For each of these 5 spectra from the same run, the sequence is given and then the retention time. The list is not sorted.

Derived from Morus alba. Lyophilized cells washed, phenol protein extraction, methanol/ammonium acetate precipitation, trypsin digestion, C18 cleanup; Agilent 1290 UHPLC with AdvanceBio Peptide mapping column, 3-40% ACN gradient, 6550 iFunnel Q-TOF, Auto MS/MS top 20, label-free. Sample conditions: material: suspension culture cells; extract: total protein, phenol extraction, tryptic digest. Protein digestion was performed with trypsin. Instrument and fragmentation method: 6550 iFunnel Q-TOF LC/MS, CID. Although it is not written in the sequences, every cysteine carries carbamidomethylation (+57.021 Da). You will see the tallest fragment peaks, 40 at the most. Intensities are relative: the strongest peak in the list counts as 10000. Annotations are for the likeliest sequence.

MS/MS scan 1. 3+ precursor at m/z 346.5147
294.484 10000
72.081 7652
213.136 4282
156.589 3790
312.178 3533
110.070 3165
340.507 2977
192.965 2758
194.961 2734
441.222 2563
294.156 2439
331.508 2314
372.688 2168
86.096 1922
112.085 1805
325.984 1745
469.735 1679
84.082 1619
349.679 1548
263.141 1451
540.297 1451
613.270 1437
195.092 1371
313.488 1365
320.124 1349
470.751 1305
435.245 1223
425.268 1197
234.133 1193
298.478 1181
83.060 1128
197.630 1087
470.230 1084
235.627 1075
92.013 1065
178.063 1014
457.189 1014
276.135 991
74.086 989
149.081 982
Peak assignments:
72.081  imm V
86.096  imm L/I
110.070  imm H
213.136  y3++
294.156  b3+
294.484  y7+++
312.178  y2+
320.124  internal-GFD
340.507  parent-H2O+++
372.688  y6++
425.268  y3+
441.222  y7++
469.735  y8++
540.297  y4+
613.270  b6+
Candidate sequences: {"VGHGFDLHR": "high"}
RT: 21.4 min

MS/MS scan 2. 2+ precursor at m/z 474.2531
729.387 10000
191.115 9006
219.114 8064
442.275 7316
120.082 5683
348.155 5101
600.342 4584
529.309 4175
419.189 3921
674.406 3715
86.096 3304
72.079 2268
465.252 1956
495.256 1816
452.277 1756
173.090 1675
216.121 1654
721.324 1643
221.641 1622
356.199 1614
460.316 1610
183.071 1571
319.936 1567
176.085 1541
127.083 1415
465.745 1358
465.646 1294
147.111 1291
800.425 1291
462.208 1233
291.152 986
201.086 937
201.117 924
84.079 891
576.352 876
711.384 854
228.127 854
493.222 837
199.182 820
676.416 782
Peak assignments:
86.096  imm L/I
120.082  imm F
173.090  internal-AE-CO
191.115  a2+
201.086  internal-AE
219.114  b2+
221.641  y4++
348.155  b3+
419.189  b4+
442.275  y4+
465.252  parent-H2O++
529.309  y5+
600.342  y6+
711.384  y7-H2O+
729.387  y7+
800.425  y8+
Candidate sequences: {"FAEASPLGR": "high"}
RT: 32.4 min

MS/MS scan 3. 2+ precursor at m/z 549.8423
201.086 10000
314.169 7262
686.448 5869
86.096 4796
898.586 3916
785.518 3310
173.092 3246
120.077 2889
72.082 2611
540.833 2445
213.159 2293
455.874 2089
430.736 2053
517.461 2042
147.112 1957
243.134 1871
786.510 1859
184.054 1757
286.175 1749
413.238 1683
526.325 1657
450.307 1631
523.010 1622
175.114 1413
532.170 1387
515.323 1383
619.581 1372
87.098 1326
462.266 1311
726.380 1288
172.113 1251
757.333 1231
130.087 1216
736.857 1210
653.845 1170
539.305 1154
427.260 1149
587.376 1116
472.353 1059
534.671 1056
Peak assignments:
72.082  imm V
86.096  imm L/I
130.087  y1-NH3+
147.112  y1+
173.092  a2+
201.086  b2+
213.159  internal-LV
243.134  internal-EL
286.175  a3+
314.169  b3+
413.238  b4+
472.353  y4+
540.833  parent-H2O++
587.376  y5+
686.448  y6+
785.518  y7+
898.586  y8+
Candidate sequences: {"AELVVDVLIK": "high"}
RT: 73.3 min

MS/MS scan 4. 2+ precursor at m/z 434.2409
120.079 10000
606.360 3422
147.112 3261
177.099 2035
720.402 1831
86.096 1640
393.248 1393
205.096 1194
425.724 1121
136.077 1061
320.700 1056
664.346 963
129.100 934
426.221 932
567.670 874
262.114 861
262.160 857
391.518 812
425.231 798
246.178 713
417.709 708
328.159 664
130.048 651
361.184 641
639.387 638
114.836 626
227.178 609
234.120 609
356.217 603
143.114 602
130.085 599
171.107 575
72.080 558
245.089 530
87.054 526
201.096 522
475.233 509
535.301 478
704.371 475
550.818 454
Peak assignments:
72.080  imm V
87.054  imm N
120.079  imm F
129.100  y1-H2O+
130.085  y1-NH3+
147.112  y1+
234.120  a2+
245.089  b2-NH3+
246.178  y2+
262.114  b2+
328.159  internal-NNV
361.184  internal-NVF
393.248  y3+
425.231  parent-H2O++
425.724  parent-NH3++
475.233  b4+
606.360  y5+
720.402  y6+
Candidate sequences: {"FNNVFVK": "high"}
RT: 40.1 min

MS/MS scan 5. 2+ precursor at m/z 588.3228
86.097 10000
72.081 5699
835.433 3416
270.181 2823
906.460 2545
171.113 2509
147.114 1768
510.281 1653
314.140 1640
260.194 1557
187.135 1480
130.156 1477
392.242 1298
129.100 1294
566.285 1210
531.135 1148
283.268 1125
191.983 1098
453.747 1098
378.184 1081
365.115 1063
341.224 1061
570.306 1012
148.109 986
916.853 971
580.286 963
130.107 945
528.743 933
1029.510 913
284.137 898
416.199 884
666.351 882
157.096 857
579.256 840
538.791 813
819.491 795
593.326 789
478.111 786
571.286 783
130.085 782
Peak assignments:
72.081  imm V
86.097  imm L/I
129.100  a2+
130.085  y1-NH3+
147.114  y1+
157.096  b2+
171.113  internal-GI
260.194  y2+
270.181  b3+
341.224  b4+
453.747  y8++
510.281  y9++
538.791  y10++
566.285  b6-NH3+
593.326  y5+
666.351  b7-H2O+
835.433  y7+
906.460  y8+
Candidate sequences: {"VGIANQTTMLK": "fairly high"}
RT: 39.3 min